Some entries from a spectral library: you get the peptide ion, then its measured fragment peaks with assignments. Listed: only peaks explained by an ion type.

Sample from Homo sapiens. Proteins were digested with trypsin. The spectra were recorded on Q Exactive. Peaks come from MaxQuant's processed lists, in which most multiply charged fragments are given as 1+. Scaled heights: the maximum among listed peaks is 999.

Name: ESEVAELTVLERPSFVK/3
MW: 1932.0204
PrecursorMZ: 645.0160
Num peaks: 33
147.113 217 y1+
173.093 57 AE-CO internal
173.128 191 TV-CO internal
183.113 146 TV-H2O internal
187.145 59 LT-CO internal
189.087 170 a2+
197.129 57 y3++
199.071 327 b2-H2O+
201.088 306 AE internal
201.123 173 TV internal
215.139 181 LT internal
217.082 149 b2+
229.118 48 EV internal
243.134 68 EL internal
300.155 67 EVA internal
314.171 151 AEL internal
328.113 438 b3-H2O+
346.126 71 b3+
415.218 177 AELT internal
427.181 150 b4-H2O+
577.336 49 y5+
588.345 177 y10++
639.017 49 prec-H2O+++
700.394 66 y12-H2O++
733.440 55 y6+
794.461 240 y14++
862.474 169 y7+
975.559 465 y8+
1074.630 359 y9+
1175.682 346 y10+
1288.768 538 y11+
1417.808 460 y12+
1488.839 999 y13+
Reliability: 0.99

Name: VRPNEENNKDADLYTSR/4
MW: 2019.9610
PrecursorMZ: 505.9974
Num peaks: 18
175.119 259 y1+
239.150 338 b2-NH3+
256.176 205 b2+
262.150 214 y2+
363.198 999 y3+
467.272 95 b4+
508.251 184 y4-H2O+
526.262 554 y4+
568.322 196 a5+
596.315 177 b5+
683.308 95 b12-NH3++
725.354 85 b6+
839.400 51 b7+
953.444 158 b8+
1178.555 130 b10-H2O+
1196.564 131 b10+
1267.594 217 b11+
1382.626 774 b12+
Reliability: 0.99

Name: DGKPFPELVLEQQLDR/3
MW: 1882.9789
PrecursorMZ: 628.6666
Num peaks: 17
175.119 569 y1+
290.146 235 y2+
340.187 79 PEL internal
403.231 190 y3+
471.224 77 PFPE internal
514.265 62 y4-NH3+
531.290 287 y4+
545.271 200 b5+
584.310 73 PFPEL internal
642.320 90 b6+
659.343 552 y5+
771.367 877 b7+
788.389 999 y6+
884.453 742 b8+
901.474 901 y7+
983.522 346 b9+
1000.543 117 y8+
Reliability: 0.99